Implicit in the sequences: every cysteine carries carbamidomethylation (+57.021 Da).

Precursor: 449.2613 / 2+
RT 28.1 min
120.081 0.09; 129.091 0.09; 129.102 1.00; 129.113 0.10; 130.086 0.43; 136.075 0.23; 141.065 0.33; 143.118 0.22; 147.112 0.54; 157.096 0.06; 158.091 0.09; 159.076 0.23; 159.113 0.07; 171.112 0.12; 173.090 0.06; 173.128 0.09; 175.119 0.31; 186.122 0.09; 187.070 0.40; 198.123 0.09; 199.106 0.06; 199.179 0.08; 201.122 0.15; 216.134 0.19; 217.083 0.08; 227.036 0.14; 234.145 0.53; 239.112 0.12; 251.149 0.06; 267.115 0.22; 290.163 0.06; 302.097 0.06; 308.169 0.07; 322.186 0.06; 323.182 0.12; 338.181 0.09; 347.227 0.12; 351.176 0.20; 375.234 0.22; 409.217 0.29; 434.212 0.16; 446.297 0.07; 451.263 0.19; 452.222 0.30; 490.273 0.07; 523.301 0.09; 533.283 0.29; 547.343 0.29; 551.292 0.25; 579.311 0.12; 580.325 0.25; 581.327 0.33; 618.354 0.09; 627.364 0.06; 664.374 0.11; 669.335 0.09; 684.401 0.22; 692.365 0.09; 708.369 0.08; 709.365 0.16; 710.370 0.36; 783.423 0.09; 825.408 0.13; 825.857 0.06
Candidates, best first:
#1 (carb)-GLHTVLSK, probability 85%
Mods: carbamylation on the N-terminus
Formula: C39H68N12O12
Cleavages seen: 6 of 7
From protein: Mid1-interacting protein 1 (MID1IP1, Q9NPA3)
Location: 153-160
Observed mass: 896.508 Da
Order not shown by the fragments: G1-L2
Fragment ions: y1-H2O 129.102; y1-NH3 130.086; y1 147.112; a2 186.122; y2-H2O 216.134; y2 234.145; a3 323.182; internal HTV 338.181; y3 347.227; b3 351.176; b4-H2O 434.212; y4 446.297; internal LHTV 451.263; b4 452.222; b5-H2O 533.283; y5 547.343; b5 551.292; b6 664.374; y6 684.401

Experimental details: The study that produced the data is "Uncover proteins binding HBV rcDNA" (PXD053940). The biological material was derived from Homo sapiens. Recorded for this sample: strain: HepG2-NTCP-K7; material: cell extract; time: 5 min; extract: streptavidin bead pull-down, urea elution. Proteins were digested with trypsin. The measurements used Orbitrap Exploris 480 as the mass spectrometer and HCD for fragmentation.